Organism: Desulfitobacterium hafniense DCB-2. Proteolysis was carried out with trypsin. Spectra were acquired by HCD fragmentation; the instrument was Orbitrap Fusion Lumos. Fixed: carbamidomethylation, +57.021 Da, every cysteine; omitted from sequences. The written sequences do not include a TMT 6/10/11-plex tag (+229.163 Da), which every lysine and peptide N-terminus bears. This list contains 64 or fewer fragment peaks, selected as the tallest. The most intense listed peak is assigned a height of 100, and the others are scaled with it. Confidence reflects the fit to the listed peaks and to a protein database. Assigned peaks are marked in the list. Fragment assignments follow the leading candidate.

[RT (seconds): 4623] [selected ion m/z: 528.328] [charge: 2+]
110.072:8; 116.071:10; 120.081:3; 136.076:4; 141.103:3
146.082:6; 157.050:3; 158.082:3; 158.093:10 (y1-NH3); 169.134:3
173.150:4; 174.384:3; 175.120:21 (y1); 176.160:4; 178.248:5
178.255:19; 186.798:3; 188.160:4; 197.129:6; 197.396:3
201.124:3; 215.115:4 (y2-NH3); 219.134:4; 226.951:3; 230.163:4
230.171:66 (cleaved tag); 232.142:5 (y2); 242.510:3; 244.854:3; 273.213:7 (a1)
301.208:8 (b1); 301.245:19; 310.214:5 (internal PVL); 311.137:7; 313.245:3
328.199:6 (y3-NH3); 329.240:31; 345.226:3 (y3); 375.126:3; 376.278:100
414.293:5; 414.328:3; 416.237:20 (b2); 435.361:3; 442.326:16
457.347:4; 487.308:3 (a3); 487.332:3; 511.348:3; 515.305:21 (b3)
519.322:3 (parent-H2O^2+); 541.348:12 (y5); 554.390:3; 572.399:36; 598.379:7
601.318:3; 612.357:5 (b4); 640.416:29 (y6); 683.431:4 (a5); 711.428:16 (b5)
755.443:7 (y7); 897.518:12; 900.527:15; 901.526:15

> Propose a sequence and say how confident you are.
ADVPVLGR
Certainty: 0.99
Competing matches: none close

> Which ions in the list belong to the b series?
b1, b2, b3, b4 and b5.